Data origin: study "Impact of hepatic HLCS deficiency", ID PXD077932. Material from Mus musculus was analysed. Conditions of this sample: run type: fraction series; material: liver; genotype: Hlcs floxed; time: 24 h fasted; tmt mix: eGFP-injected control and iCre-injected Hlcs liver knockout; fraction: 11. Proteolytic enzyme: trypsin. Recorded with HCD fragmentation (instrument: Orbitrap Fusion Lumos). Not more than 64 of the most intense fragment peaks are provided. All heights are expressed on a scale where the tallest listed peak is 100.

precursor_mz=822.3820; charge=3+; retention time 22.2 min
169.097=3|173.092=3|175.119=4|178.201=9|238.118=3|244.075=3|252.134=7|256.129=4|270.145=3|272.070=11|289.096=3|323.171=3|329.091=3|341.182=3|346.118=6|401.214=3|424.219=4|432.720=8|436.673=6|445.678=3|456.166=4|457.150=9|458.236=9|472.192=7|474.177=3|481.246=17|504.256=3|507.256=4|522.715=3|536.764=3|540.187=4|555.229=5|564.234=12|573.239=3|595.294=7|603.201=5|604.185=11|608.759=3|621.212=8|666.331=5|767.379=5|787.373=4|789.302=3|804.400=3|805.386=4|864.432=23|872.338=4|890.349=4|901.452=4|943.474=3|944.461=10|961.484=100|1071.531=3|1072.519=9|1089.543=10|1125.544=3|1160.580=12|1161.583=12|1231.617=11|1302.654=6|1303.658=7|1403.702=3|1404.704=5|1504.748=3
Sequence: QC[Carbamidomethyl]GQM[Oxidation]PATATTAAAQPPTAHGPER - 0.99
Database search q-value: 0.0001
Protein match: BAG family molecular chaperone regulator 3 (Bag3, Q9JLV1)
Position in protein: 153-176
Measured neutral mass: 2464.124 Da
Stretches of unproven order: Q1-C2, P6-A7, P22-E23
Assignments: 169.097 internal-PA, 173.092 internal-AT, 175.119 y1+, 252.134 internal-PAT-H2O, 270.145 internal-PAT, 272.070 b2-NH3+, 289.096 b2+, 323.171 internal-QPP, 329.091 b3-NH3+, 341.182 internal-PATA, 346.118 b3+, 401.214 y3+, 424.219 internal-QPPT, 432.720 y8++, 456.166 b4-H2O+, 457.150 b4-NH3+, 458.236 y4+, 474.177 b4+, 481.246 y9++, 504.256 internal-PPTAH, 536.764 y10-NH3++, 595.294 y5+, 603.201 b5-H2O+, 604.185 b5-NH3+, 621.212 b5+, 666.331 y6+, 767.379 y7+, 789.302 b7+, 864.432 y8+, 872.338 b8-H2O+, 890.349 b8+, 943.474 y9-H2O+, 944.461 y9-NH3+, 961.484 y9+, 1071.531 y10-H2O+, 1072.519 y10-NH3+, 1089.543 y10+, 1160.580 y11+, 1161.583 y11+ M+1, 1231.617 y12+, 1302.654 y13+, 1303.658 y13+ M+1, 1403.702 y14+, 1404.704 y14+ M+1, 1504.748 y15+